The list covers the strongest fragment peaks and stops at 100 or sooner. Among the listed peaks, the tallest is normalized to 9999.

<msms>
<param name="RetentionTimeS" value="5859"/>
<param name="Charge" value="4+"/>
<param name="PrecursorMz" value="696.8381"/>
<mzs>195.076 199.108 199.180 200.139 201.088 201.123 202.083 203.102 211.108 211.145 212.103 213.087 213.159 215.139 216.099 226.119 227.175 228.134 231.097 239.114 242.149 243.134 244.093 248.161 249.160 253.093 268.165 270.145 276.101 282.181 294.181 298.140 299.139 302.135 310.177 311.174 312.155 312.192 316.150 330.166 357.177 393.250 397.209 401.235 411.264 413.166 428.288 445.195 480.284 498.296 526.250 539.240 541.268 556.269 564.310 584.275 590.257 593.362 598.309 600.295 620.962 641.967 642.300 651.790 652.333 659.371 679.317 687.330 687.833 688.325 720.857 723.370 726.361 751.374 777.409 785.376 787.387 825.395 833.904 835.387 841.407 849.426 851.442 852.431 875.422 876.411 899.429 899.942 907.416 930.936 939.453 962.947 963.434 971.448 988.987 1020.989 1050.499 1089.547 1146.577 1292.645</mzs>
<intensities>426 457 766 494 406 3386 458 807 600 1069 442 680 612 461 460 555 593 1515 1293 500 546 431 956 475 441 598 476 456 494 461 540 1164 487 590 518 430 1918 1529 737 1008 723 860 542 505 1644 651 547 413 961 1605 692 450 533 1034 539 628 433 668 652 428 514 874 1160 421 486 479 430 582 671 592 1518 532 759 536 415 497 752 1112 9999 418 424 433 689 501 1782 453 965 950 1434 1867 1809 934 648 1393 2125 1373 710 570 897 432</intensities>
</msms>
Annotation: y6++ 401.235; y9++ 598.309; y11++ 720.857; y12++ 785.376; y13++ 833.904; y13+++ 556.269; y14++ 907.416; y15++ 971.448; y16++ 1020.989; b2+ 201.123; b3+ 330.166; y10-NH3+ 1292.645; y13-NH3++ 825.395; y14-CH4SO++ 875.422; y15-CH4SO++ 939.453; y15-NH3++ 962.947; y16-CH4SO++ 988.987; b3-H2O+ 312.155; b5-H2O+ 526.250; b7-H2O+ 726.361; DSI-H2O internal 298.140; VDS internal 302.135; DSI internal 316.150; QEV internal 357.177; TEVD internal 445.195
Possible identities:
- VTEVDSIVQM[Oxidation]PEMNHQEVEELRR, 90%
Molecular formula: C115H190N34O42S2; Theoretical neutral mass: 2783.3218 Da; Precursor mass error: +0.5 ppm; Intensity explained: 43%; Cleavages seen: 10 of 22; From protein: SKN-1 Dependent Zygotic transcript (sdz-27, Q93932); Location: 111-133; Protein's organism: Caenorhabditis elegans; Neutral mass: 2783.323 Da; Stretches of unproven order: V1-T2, V4-I7, M13-N14, H15-E17, V18-R23

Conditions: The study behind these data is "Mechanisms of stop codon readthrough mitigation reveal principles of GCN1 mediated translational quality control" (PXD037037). The study covers Caenorhabditis elegans and Homo sapiens. Digestion protease: trypsin. These are HCD spectra acquired on Q Exactive HF.